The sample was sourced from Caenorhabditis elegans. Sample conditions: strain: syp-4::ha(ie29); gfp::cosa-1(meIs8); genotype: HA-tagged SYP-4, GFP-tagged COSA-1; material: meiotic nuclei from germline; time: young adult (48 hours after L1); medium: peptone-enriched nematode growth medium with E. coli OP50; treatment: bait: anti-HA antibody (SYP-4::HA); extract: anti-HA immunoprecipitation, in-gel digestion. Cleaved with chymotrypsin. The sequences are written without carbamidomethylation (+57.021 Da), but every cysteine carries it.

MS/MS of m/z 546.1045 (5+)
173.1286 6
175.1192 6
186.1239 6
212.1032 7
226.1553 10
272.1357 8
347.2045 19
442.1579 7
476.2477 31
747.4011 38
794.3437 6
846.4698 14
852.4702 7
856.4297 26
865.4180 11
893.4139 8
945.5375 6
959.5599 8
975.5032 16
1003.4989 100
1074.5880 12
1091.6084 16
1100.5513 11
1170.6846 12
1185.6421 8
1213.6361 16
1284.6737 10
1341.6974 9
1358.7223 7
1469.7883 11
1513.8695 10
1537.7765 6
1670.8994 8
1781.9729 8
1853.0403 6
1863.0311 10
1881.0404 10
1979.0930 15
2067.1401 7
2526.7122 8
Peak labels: {"b8": 1003.50, "y7": 747.40, "y4": 476.25, "b7": 856.43, "y3": 347.20, "a8": 975.50, "b10": 1213.64, "y8": 846.47, "y11": 1170.68, "b13": 1469.79, "b9": 1100.55, "b17": 1881.04, "int PK": 226.16, "y15": 1513.87, "b11": 1284.67, "b17-18": 1863.03, "b12": 1341.70, "b16": 1781.97, "b2": 272.14, "a10": 1185.64, "b19": 2067.14, "y9": 945.54, "int GK": 186.12, "y1": 175.12, "a17": 1853.04}
Rank 1: RDEREVAFPIAGKSPKVVSLAEATR (99%)
Modified residues: none
Theoretical neutral mass: 2725.4875 Da
Explained intensity: 76%
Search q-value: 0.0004
Protein: Acetyl-CoA hydrolase (acer-1, Q18599)
Measured neutral mass: 2725.486 Da
Peptide ends: one end was not made by the enzyme
Order taken from the database: R1-D2, E3-A7, P15-K16, L20-A21, A23-T24